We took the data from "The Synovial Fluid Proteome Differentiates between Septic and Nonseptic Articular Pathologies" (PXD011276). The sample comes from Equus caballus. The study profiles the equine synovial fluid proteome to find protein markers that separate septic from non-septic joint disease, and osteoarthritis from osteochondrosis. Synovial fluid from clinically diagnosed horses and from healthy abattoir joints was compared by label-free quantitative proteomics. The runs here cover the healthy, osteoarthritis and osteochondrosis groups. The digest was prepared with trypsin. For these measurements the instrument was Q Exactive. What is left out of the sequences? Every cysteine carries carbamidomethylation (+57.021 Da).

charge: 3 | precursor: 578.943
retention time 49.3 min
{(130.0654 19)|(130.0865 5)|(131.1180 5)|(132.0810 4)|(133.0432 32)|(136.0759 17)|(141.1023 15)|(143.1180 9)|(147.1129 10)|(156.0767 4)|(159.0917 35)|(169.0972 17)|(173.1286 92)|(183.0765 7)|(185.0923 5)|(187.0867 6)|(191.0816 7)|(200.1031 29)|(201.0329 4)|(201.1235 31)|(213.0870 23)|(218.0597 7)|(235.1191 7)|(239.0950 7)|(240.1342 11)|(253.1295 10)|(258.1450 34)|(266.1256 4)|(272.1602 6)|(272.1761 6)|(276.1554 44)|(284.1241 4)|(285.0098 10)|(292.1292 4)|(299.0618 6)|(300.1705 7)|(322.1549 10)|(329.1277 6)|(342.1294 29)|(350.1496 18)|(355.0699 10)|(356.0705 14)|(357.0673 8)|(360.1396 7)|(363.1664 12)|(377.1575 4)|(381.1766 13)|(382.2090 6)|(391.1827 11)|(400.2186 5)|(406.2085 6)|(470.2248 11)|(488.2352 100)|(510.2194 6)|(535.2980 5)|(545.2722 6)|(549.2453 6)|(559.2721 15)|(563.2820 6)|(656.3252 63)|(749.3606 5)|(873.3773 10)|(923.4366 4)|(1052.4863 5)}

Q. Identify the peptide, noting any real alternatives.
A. SIAQYWLGCPAPDEK
Estimated confidence: confident, 99%
Not ruled out: -

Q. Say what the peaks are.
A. y1-NH3 (130.0865); C(cam) immonium (133.0432); Y immonium (136.0759); internal PA-CO (141.1023); y1 (147.1129); W immonium (159.0917); internal PA (169.0972); a2 (173.1286); internal PD-CO (185.0923); y3-H2O++ (187.0867); internal AQ (200.1031); b2 (201.1235); internal PD (213.0870); internal GC (218.0597); y2-H2O (258.1450); b3 (272.1602); internal WL-CO (272.1761); y2 (276.1554); internal APD (284.1241); internal QY (292.1292); internal WL (300.1705); internal YW-CO (322.1549); internal CPA (329.1277); internal PDE (342.1294); internal YW (350.1496); internal AQY (363.1664); internal PAPD (381.1766); b4-H2O (382.2090); y3 (391.1827); b4 (400.2186); y4-H2O (470.2248); y4 (488.2352); internal PAPDE (510.2194); b5-H2O (545.2722); internal AQYW (549.2453); y5 (559.2721); b5 (563.2820); y6 (656.3252); b6 (749.3606); y8 (873.3773)